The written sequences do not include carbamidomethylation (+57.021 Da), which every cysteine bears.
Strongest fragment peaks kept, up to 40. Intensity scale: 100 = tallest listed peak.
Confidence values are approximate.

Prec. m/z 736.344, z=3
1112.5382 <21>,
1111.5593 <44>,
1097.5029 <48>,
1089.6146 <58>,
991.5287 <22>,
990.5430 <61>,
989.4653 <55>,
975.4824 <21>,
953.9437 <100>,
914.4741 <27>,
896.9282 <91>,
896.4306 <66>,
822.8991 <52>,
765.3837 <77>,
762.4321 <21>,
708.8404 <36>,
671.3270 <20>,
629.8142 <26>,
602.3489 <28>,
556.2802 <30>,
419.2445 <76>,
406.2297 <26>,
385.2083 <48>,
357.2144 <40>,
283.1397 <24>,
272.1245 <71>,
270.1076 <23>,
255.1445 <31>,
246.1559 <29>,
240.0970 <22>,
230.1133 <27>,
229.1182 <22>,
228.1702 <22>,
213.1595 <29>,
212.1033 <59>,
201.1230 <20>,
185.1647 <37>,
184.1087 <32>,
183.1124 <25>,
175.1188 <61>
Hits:
- AGTADFDLYRPAEEHDMLR 0.99
PTMs: none; Chemical formula: C95H143N27O32S; Share of listed intensity explained: 51%; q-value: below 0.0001; Protein match: Acyl-CoA dehydrogenase (OGH68_13950, A0ABY6I660); Residues: 2-20; Measured neutral mass: 2206.010 Da; Order taken from the database: A1-T3, Y9-R10, P11-E14, H15-D16, M17-L18
Assigned peaks: 175.1188 = y1, 201.1230 = int. DL-CO, 212.1033 = b3-H2O, 229.1182 = int. DL, 230.1133 = b3, 283.1397 = b4-H2O, 419.2445 = y3, 671.3270 = y5, 708.8404 = y11 2+, 765.3837 = y12 2+, 822.8991 = y13 2+, 896.4306 = y14 2+, 896.9282 = y14 2+ isotope, 953.9437 = y15 2+, 989.4653 = y16 2+, 1097.5029 = y9

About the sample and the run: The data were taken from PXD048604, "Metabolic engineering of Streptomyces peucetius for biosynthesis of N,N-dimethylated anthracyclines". Sample origin: Streptomyces peucetius subsp. caesius. The enzyme used for digestion was trypsin. Acquisition details: instrument Q Exactive HF, fragmentation HCD.